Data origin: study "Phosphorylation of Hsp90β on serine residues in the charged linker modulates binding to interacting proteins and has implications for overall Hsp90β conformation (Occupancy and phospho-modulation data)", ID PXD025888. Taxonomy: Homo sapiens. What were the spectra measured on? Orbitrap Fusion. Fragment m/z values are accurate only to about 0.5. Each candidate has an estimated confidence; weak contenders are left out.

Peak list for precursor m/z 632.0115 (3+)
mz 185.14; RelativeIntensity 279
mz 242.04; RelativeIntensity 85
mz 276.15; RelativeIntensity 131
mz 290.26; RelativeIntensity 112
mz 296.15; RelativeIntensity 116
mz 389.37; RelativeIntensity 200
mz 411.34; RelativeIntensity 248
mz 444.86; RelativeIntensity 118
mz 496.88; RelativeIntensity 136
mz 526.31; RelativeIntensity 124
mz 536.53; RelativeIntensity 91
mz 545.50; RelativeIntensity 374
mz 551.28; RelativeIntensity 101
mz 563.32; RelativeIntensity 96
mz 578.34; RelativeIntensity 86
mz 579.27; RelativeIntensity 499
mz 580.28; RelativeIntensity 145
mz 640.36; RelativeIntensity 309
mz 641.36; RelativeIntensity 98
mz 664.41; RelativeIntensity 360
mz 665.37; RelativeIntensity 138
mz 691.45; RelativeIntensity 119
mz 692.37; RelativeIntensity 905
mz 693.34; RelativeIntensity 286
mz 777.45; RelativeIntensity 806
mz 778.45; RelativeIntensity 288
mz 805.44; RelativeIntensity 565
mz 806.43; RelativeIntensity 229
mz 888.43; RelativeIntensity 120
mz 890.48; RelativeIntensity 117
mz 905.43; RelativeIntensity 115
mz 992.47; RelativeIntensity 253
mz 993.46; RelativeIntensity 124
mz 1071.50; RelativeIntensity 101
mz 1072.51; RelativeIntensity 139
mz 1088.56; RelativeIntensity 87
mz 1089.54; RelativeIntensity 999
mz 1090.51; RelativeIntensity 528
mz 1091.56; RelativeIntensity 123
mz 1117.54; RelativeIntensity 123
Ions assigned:
  1089.54 y9
  692.37 b5
  777.45 y6
  805.44 b6
  1090.51 y9 iso1
  579.27 b4
  545.50 y9^2
  664.41 a5
  640.36 y5
  778.45 y6 iso1
  693.34 b5 iso1
  185.14 y1
  992.47 y8
  411.34 y3
  806.43 b6 iso1
  389.37 y6^2
  580.28 b4 iso1
  1072.51 y9-NH3
  496.88 y8^2
  993.46 y8 iso1
  526.31 y4
  1117.54 b9
  888.43 y7-NH3
  296.15 b2
  905.43 y7
  290.26 b4^2
  551.28 a4
  1071.50 y9-H2O
  641.36 y5 iso1
Best hit: R[+10.0083]EPWLLPSQHNDIIR[+10.0083] (prob. 0.99)
Formula: C72[13C]12H132N18[15N]8O23
Intensity explained: 88%
Protein: Neutral alpha-glucosidase AB (GANAB, Q14697)
Residues: 684-698
Stretches of unproven order: R1-E2, P3-W4